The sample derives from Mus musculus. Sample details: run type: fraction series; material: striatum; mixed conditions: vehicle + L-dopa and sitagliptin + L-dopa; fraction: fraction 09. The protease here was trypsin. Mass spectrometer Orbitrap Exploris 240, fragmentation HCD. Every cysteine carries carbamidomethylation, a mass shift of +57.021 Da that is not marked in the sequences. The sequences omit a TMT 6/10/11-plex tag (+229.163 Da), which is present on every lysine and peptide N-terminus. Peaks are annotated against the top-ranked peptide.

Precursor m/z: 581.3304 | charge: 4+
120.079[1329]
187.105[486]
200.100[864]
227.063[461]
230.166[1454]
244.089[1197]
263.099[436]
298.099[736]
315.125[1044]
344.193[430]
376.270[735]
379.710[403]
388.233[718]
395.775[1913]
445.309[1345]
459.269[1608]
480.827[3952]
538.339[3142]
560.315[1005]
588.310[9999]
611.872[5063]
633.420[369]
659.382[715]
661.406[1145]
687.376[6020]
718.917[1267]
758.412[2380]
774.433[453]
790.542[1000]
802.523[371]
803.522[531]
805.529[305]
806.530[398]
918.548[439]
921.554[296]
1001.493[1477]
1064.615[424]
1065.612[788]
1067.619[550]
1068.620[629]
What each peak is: y1 (376.270); y3 (790.542); y3^2 (395.775); y4^2 (445.309); y5^2 (480.827); y6^2 (538.339); y7^2 (611.872); y8^2 (661.406); y9^2 (718.917); b2 (388.233); b3 (459.269); b4 (588.310); b5 (687.376); b6 (758.412); b8 (1001.493); y10-NH3^2 (774.433); a4 (560.315); a5 (659.382); internal-AQ (200.100); internal-QD (244.089); internal-FD (263.099); internal-AQD (315.125); Imm-F (120.079); tag ion (230.166)
Proposed sequence: SAAEVAQDVFDAVGKK (confidence 99%)
Modified residues: only the fixed ones
Calculated monoisotopic mass: 2321.3199 Da
Explained intensity: 87%
Backbone bonds with an ion: 13 of 15
Protein match: Dehydrogenase/reductase SDR family member 7B (Dhrs7b, Q99J47)
Location: 266-281
Organism: Mus musculus
Order taken from the database: S1-A2, G14-K15